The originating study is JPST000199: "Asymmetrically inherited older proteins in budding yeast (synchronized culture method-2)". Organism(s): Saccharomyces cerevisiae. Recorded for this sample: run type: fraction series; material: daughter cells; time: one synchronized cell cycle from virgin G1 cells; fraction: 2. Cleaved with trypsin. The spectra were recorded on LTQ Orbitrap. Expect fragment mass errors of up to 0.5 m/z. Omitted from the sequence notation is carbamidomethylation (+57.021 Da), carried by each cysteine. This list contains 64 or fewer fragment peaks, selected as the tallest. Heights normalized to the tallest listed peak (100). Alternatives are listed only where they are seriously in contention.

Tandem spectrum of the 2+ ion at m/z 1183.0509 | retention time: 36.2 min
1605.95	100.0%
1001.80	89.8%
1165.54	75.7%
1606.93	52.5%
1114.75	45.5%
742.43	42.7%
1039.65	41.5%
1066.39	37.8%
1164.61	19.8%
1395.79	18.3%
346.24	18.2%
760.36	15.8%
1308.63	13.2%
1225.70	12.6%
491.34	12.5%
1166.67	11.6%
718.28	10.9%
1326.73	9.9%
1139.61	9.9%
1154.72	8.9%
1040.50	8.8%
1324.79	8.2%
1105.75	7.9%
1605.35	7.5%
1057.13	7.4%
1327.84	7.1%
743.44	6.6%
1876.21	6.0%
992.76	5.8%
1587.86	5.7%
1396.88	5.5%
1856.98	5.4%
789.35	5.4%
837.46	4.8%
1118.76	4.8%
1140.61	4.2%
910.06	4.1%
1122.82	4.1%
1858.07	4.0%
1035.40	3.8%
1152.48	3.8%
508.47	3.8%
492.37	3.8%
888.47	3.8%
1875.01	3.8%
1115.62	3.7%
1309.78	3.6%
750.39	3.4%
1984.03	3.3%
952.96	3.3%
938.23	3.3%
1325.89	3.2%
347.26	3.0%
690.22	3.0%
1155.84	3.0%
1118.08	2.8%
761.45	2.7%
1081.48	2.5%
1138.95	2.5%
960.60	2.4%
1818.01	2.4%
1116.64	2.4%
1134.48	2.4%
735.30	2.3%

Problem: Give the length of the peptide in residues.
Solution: Peptide length = 23 residues.

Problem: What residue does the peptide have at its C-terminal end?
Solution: Arginine (R)

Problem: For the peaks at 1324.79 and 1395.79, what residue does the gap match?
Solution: The observed gap, 71.00, agrees with the residue mass of alanine (A), 71.04.

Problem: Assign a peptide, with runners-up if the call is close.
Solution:
* HPEPSPDPIAVADTTSGSDQSTR (0.99)

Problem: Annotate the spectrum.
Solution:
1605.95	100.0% y_16
1001.80	89.8% y_20^2+
1165.54	75.7% unknown
1606.93	52.5% y_16 isotope
1114.75	45.5% y_22^2+
742.43	42.7% b_7-H2O
1039.65	41.5% y_10
1066.39	37.8% y_21^2+
1164.61	19.8% unknown
1395.79	18.3% y_14
346.24	18.2% b_3-H2O or y_3-NH3
760.36	15.8% b_7
1308.63	13.2% b_13-H2O
1225.70	12.6% y_12
491.34	12.5% y_4
1166.67	11.6% unknown
718.28	10.9% unknown
1326.73	9.9% b_13
1139.61	9.9% unknown
1154.72	8.9% y_11
1040.50	8.8% y_10 isotope
1324.79	8.2% y_13
1105.75	7.9% y_22-H2O^2+
1605.35	7.5% unknown
1057.13	7.4% y_21-H2O^2+
1327.84	7.1% b_13 isotope
743.44	6.6% unknown
1876.21	6.0% unknown
992.76	5.8% y_20-H2O^2+
1587.86	5.7% unknown
1396.88	5.5% y_14 isotope
1856.98	5.4% b_19-H2O
789.35	5.4% unknown
837.46	4.8% y_8
1118.76	4.8% unknown
1140.61	4.2% unknown
910.06	4.1% unknown
1122.82	4.1% b_11-H2O
1858.07	4.0% b_19-H2O isotope
1035.40	3.8% unknown
1152.48	3.8% unknown
508.47	3.8% unknown
492.37	3.8% y_4 isotope
888.47	3.8% unknown
1875.01	3.8% b_19
1115.62	3.7% unknown
1309.78	3.6% unknown
750.39	3.4% y_7
1984.03	3.3% y_20-H2O
952.96	3.3% unknown
938.23	3.3% unknown
1325.89	3.2% y_13 isotope
347.26	3.0% unknown
690.22	3.0% unknown
1155.84	3.0% y_11 isotope
1118.08	2.8% unknown
761.45	2.7% b_7 isotope
1081.48	2.5% unknown
1138.95	2.5% unknown
960.60	2.4% unknown
1818.01	2.4% y_18
1116.64	2.4% unknown
1134.48	2.4% unknown
735.30	2.3% unknown

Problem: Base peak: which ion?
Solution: The peak at m/z 1605.95 is y_16: the last 16 residues (PIAVADTTSGSDQSTR), charge 1+.

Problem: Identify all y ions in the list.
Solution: y4, y7, y8, y10, y11, y12, y13, y14, y16, y18, y20, y21 and y22.

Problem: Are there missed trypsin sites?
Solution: No, none.

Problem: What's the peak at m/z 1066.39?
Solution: m/z 1066.39: y_21^2+, the last 21 residues (EPSPDPIAVADTTSGSDQSTR), charge 2+.